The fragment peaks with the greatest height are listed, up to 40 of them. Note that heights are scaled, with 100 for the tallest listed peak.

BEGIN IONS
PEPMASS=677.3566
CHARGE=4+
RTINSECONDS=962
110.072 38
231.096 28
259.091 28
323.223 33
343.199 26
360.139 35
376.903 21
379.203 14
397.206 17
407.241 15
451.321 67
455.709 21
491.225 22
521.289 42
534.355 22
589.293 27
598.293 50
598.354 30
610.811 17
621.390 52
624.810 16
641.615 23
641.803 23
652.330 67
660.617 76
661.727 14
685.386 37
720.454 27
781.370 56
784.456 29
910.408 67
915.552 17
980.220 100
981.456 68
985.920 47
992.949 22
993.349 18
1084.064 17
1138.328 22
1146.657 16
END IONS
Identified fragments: 451.32 -> y1 +K[+304.2071]; 598.35 -> y2 +M[+15.9949]; 685.39 -> y3 +S; 343.20 -> y3++; 784.46 -> y4 +V; 521.29 -> b2 +[+304.2071]-SE; 652.33 -> b3 +M; 781.37 -> b4 +E; 910.41 -> b5 +E; 981.46 -> b6 +A; 534.36 -> y2-CH4SO; 621.39 -> y3-CH4SO; 720.45 -> y4-CH4SO; 360.14 -> internal-TEE
Top candidate: [+304.2071]-SEMEEALTAITEELAVSM[+15.9949]K[+304.2071], 0.99
Molecular formula: C103[13C]14H198N22[15N]4O41S2 | Calculated monoisotopic mass: 2705.4000 Da | Bond coverage: 9 of 18 | Protein's organism: Homo sapiens | Observed mass: 2705.397 Da | Residues whose order the peaks leave open: S1-E2, L7-A15

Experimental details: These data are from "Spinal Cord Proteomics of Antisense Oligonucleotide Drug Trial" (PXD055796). Sample organism: Homo sapiens. Post-mortem spinal cord tissue from C9orf72 ALS patients treated with the antisense oligonucleotide BIIB078, untreated C9orf72 ALS cases and controls was profiled by global proteomics to assess target engagement and proteome changes. Samples were TMT-multiplexed in two batches, each fractionated offline by high-pH reversed-phase chromatography. Recorded for this sample: run type: fraction series; material: spinal cord tissue; extract: high-pH reversed-phase peptide fraction; fraction: 87. The peptides come from proteins digested with trypsin. Setup: Orbitrap Astral, HCD.